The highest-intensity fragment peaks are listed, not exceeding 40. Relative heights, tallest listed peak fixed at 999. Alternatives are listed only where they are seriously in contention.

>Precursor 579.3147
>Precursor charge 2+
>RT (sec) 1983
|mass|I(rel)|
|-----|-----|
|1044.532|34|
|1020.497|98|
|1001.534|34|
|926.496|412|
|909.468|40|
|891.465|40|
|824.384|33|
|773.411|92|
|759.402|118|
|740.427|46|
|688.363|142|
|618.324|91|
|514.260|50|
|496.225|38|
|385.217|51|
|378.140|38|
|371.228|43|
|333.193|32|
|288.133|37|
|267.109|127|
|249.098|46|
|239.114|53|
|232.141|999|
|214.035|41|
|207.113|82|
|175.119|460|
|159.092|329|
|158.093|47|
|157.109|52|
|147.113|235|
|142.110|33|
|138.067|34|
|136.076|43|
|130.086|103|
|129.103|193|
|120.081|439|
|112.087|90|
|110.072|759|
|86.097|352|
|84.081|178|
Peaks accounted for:
86.097  imm(L/I)
112.087  imm(R-NH3)
157.109  y1-H2O
158.093  y1-NH3
175.119  y1
232.141  y2
385.217  b3
514.260  b4
740.427  b6
773.411  y7
909.468  b8-NH3
926.496  b8
1001.534  y9
Peptide: RIDELLADGR
Confidence in the match: 90%
Molecular formula: C48H84N16O17
Theoretical neutral mass: 1156.6200 Da
Error: -4.5 ppm
Intensity explained: 44%
Neutral mass: 1156.615 Da
Residues the ladder does not order: I2-D3, A7-D8

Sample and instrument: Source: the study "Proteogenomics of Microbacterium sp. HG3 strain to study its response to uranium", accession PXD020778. Source species: Microbacterium sp. Recorded for this sample: strain: HG3. Peptides were generated by digestion with trypsin. Instrument: Q Exactive HF.